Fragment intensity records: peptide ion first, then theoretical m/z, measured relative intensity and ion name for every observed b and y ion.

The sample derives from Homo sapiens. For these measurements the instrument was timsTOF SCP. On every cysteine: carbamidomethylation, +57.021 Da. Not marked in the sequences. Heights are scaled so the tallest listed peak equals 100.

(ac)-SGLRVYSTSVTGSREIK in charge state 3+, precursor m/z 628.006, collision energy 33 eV
```text
m/z 395.725, Int. 100 y7(2+)
m/z 345.201, Int. 57 y6(2+)
m/z 790.442, Int. 55 y7
m/z 689.394, Int. 42 y6
m/z 791.931, Int. 42 y14(2+)
m/z 747.389, Int. 40 b14(2+)
m/z 445.259, Int. 39 y8(2+)
m/z 993.500, Int. 36 b9
m/z 488.775, Int. 35 y9(2+)
m/z 906.468, Int. 30 b8
m/z 497.254, Int. 27 b9(2+)
m/z 597.312, Int. 27 b11(2+)
m/z 555.325, Int. 25 b5
m/z 718.388, Int. 25 b6
m/z 389.239, Int. 24 y3
m/z 403.214, Int. 24 b7(2+)
m/z 456.257, Int. 23 b4
m/z 359.698, Int. 23 b6(2+)
m/z 632.373, Int. 22 y5
m/z 811.910, Int. 22 b15(2+)
m/z 876.984, Int. 20 y16(2+)
m/z 976.542, Int. 20 y9
m/z 805.420, Int. 18 b7
m/z 1092.568, Int. 16 b10
m/z 1164.622, Int. 15 y11
m/z 260.197, Int. 13 y2
m/z 545.341, Int. 12 y4
m/z 889.510, Int. 10 y8
m/z 868.452, Int. 7 b16(2+)
m/z 664.346, Int. 3 y12(2+)
m/z 625.822, Int. 3 b12(2+)
```

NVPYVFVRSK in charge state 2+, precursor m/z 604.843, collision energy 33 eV
```text
m/z 995.567, Int. 100 y8
m/z 489.314, Int. 60 y4
m/z 390.246, Int. 51 y3
m/z 474.235, Int. 47 b4
m/z 636.383, Int. 44 y5
m/z 819.440, Int. 42 b7
m/z 735.451, Int. 34 y6
m/z 898.515, Int. 33 y7
m/z 311.171, Int. 7 b3
```

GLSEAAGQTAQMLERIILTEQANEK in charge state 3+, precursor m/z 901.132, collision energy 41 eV
```text
m/z 1087.068, Int. 100 y19(2+)
m/z 714.342, Int. 94 b8
m/z 994.528, Int. 94 y17(2+)
m/z 844.456, Int. 86 y14(2+)
m/z 529.262, Int. 82 b6
m/z 458.225, Int. 68 b5
m/z 387.187, Int. 49 b4
m/z 819.384, Int. 26 y7
m/z 1314.738, Int. 8 y11
```

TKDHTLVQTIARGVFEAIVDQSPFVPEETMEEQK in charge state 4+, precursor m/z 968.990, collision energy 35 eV
```text
m/z 1205.640, Int. 100 b22(2+)
m/z 275.171, Int. 97 y2
m/z 610.279, Int. 97 y10(2+)
m/z 839.885, Int. 89 y14(2+)
m/z 934.505, Int. 85 b17(2+)
m/z 560.745, Int. 81 y9(2+)
m/z 732.340, Int. 81 y12(2+)
m/z 482.236, Int. 71 b4
m/z 1040.581, Int. 71 b19(2+)
m/z 1120.483, Int. 70 y9
m/z 1162.124, Int. 66 b21(2+)
m/z 1377.235, Int. 66 b25(2+)
m/z 1463.672, Int. 39 y12
m/z 664.297, Int. 36 y5
m/z 991.047, Int. 25 b18(2+)
m/z 1023.430, Int. 8 y8
```

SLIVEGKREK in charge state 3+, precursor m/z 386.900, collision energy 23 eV
```text
m/z 479.788, Int. 100 y8(2+)
m/z 423.246, Int. 83 y7(2+)
m/z 536.330, Int. 73 y9(2+)
m/z 373.711, Int. 51 y6(2+)
m/z 617.373, Int. 47 y5
m/z 746.416, Int. 41 y6
m/z 432.257, Int. 31 y3
m/z 845.484, Int. 11 y7
```

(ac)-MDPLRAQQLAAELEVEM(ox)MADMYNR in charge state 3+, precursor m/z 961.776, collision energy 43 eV
```text
m/z 619.322, Int. 100 b11(2+)
m/z 1176.448, Int. 68 y9
m/z 1366.678, Int. 63 b12
m/z 1095.562, Int. 56 b9
m/z 1275.517, Int. 56 y10
m/z 1047.406, Int. 53 y8
```

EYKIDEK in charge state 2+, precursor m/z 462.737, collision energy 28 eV
```text
m/z 632.361, Int. 100 y5
m/z 276.155, Int. 31 y2
m/z 391.182, Int. 26 y3
m/z 534.292, Int. 25 b4
m/z 504.266, Int. 25 y4
m/z 293.113, Int. 21 b2
m/z 421.208, Int. 18 b3
m/z 778.362, Int. 16 b6
m/z 795.425, Int. 13 y6
m/z 649.319, Int. 7 b5
```

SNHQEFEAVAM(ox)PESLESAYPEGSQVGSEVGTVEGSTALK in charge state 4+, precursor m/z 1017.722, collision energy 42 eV
```text
m/z 743.817, Int. 100 b13(2+)
m/z 717.378, Int. 99 y15(2+)
m/z 853.434, Int. 89 y18(2+)
m/z 1068.963, Int. 83 b19(2+)
m/z 557.252, Int. 82 b10(2+)
m/z 1117.489, Int. 75 b20(2+)
m/z 705.378, Int. 73 y7
m/z 1061.584, Int. 54 y11
m/z 872.353, Int. 47 b7
m/z 596.242, Int. 46 b5
m/z 966.481, Int. 44 y20(2+)
m/z 630.769, Int. 42 b11(2+)
m/z 943.390, Int. 31 b8
m/z 905.494, Int. 28 y9
```

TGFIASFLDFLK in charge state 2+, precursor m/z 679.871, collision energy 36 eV
```text
m/z 522.292, Int. 100 y4
m/z 306.145, Int. 77 b3
m/z 419.229, Int. 62 b4
m/z 1053.598, Int. 60 y9
m/z 260.197, Int. 57 y2
m/z 940.514, Int. 57 y8
m/z 869.477, Int. 29 y7
m/z 837.451, Int. 27 b8
```

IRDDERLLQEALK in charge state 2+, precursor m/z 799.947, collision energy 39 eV
```text
m/z 500.246, Int. 100 b4
m/z 1011.558, Int. 81 b8
m/z 701.419, Int. 53 y6
m/z 588.335, Int. 42 y5
m/z 385.219, Int. 39 b3
```

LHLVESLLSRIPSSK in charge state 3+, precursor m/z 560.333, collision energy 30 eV
```text
m/z 364.234, Int. 100 b3
m/z 592.345, Int. 93 b5
m/z 714.925, Int. 90 y13(2+)
m/z 658.383, Int. 80 y12(2+)
m/z 418.230, Int. 63 y4
m/z 679.377, Int. 50 b6
m/z 774.447, Int. 45 y7
m/z 531.314, Int. 44 y5
m/z 1000.615, Int. 39 y9
```